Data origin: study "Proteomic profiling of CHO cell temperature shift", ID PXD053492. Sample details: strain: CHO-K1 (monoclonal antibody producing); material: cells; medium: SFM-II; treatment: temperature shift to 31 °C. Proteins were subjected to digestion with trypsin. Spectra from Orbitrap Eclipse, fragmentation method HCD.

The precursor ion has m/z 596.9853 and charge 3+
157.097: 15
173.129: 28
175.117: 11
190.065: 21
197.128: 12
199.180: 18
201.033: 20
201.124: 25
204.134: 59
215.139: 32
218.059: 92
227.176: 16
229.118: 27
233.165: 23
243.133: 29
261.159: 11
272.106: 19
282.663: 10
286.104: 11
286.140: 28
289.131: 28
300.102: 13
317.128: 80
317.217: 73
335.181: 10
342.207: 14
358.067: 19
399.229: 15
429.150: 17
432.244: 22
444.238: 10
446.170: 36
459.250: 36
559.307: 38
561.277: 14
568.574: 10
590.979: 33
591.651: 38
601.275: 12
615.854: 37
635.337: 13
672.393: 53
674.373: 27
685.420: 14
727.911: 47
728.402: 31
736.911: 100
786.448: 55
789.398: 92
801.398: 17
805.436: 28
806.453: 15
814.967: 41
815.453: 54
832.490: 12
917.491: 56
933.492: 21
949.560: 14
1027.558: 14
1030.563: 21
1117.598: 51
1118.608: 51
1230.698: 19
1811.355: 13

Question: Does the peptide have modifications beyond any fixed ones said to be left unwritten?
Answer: Yes. Reportable: carbamidomethylation on C1.

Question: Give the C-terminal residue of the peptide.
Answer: K = lysine.

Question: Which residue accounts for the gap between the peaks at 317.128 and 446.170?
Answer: The difference is 129.042, which corresponds to glutamate (E), residue mass 129.043.

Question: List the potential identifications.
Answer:
1. C[Carbamidomethyl]GVEIISLKDLEDLGK | 99%

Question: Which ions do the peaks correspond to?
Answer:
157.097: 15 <int. GV>
173.129: 28 <int. IS-CO>
175.117: 11 <n/a>
190.065: 21 <a2>
197.128: 12 <n/a>
199.180: 18 <int. II-CO>
201.033: 20 <n/a>
201.124: 25 <int. IS>
204.134: 59 <y2>
215.139: 32 <int. EI-CO>
218.059: 92 <b2>
227.176: 16 <int. II>
229.118: 27 <int. VE>
233.165: 23 <n/a>
243.133: 29 <int. EI>
261.159: 11 <n/a>
272.106: 19 <n/a>
282.663: 10 <n/a>
286.104: 11 <n/a>
286.140: 28 <int. GVE>
289.131: 28 <a3>
300.102: 13 <n/a>
317.128: 80 <b3>
317.217: 73 <y3>
335.181: 10 <n/a>
342.207: 14 <n/a>
358.067: 19 <n/a>
399.229: 15 <n/a>
429.150: 17 <n/a>
432.244: 22 <y4>
444.238: 10 <n/a>
446.170: 36 <b4>
459.250: 36 <y8²⁺>
559.307: 38 <y10²⁺>
561.277: 14 <n/a>
568.574: 10 <n/a>
590.979: 33 <prec-H2O³⁺>
591.651: 38 <n/a>
601.275: 12 <n/a>
615.854: 37 <y11²⁺>
635.337: 13 <n/a>
672.393: 53 <y12²⁺>
674.373: 27 <y6>
685.420: 14 <n/a>
727.911: 47 <y13-H2O²⁺>
728.402: 31 <y13-NH3²⁺>
736.911: 100 <y13²⁺>
786.448: 55 <y14²⁺>
789.398: 92 <y7>
801.398: 17 <n/a>
805.436: 28 <n/a>
806.453: 15 <y15-NH3²⁺>
814.967: 41 <y15²⁺>
815.453: 54 <n/a>
832.490: 12 <n/a>
917.491: 56 <y8>
933.492: 21 <n/a>
949.560: 14 <n/a>
1027.558: 14 <n/a>
1030.563: 21 <y9>
1117.598: 51 <y10>
1118.608: 51 <y10 iso1>
1230.698: 19 <y11>
1811.355: 13 <n/a>